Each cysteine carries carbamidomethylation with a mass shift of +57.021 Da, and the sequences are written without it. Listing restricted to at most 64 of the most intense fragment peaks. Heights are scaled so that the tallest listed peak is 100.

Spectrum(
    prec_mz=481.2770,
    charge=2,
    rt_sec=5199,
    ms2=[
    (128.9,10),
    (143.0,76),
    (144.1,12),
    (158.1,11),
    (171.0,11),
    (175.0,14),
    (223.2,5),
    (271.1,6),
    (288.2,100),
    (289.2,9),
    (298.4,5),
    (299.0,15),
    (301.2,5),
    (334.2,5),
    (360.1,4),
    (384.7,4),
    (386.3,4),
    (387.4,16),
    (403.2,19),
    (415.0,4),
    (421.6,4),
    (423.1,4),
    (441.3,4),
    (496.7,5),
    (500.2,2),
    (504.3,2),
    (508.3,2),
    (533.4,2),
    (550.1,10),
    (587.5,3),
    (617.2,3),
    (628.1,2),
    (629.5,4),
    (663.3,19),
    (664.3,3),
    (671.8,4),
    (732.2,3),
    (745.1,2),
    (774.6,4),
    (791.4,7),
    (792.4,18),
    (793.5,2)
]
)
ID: GIQLFDLR (tentative) or GLQIFDLR (tentative)
Peak assignments for the first candidate: 143.0 a2, 158.1 y1-17, 171.0 b2, 175.0 y1, 288.2 y2, 299.0 b3, 387.4 y6-18(2+), 403.2 y3, 550.1 y4, 663.3 y5, 664.3 y5 M+1, 791.4 y6

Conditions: Source species: Danio rerio. Proteolysis was carried out with trypsin. The mass spectrometer used was LTQ Orbitrap, with HCD as the fragmentation method. Fragment masses are of low resolution, good to about 0.5 m/z.